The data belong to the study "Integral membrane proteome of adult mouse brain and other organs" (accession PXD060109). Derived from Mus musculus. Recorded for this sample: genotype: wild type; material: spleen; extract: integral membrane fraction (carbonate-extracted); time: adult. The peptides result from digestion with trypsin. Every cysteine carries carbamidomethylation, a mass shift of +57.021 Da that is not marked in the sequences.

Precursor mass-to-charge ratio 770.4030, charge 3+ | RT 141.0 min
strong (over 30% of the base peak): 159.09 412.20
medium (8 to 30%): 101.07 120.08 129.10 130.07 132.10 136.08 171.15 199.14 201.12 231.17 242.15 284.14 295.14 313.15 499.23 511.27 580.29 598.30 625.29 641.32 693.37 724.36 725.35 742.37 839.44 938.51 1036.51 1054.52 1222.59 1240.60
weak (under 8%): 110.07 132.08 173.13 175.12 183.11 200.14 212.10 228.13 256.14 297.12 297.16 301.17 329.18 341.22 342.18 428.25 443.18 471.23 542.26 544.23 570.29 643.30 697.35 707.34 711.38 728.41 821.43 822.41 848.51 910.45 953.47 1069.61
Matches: {"VVGGQEATPNTWPWQVSLQVL": "confident, 99%"}
Calculated monoisotopic mass: 2308.1852 Da | Mass error: +0.9 ppm | Bond coverage: 9 of 20 | Organism: Mus musculus | Precursor neutral mass: 2308.187 Da | Peptide ends: one end was not made by the enzyme | Residues the ladder does not order: G3-E6, P9-N10, P13-Q19
Peaks accounted for:
132.10 y1 +L
231.17 y2 +V
1069.61 y9
199.14 b2 +VV
570.29 b6
641.32 b7 +A
742.37 b8 +T
953.47 b10 +PN
1054.52 b11 +T
1240.60 b12 +W
341.22 y3-H2O
724.36 b8-H2O
725.35 b8-NH3
821.43 b9-H2O
1036.51 b11-H2O
1222.59 b12-H2O
171.15 a2
173.13 internal SL-CO
183.11 internal SL-H2O
200.14 internal QV-CO
201.12 internal SL
212.10 internal PN
228.13 internal QV
242.15 internal LQ
256.14 internal WP-CO
284.14 internal WP
295.14 internal TPN-H2O
313.15 internal TPN
329.18 internal SLQ
342.18 internal VGGQ
412.20 internal PWQ
428.25 internal QVSL
499.23 internal PNTW
511.27 internal PWQV
598.30 internal PWQVS
711.38 internal PWQVSL
101.07 imm(Q)
159.09 imm(W)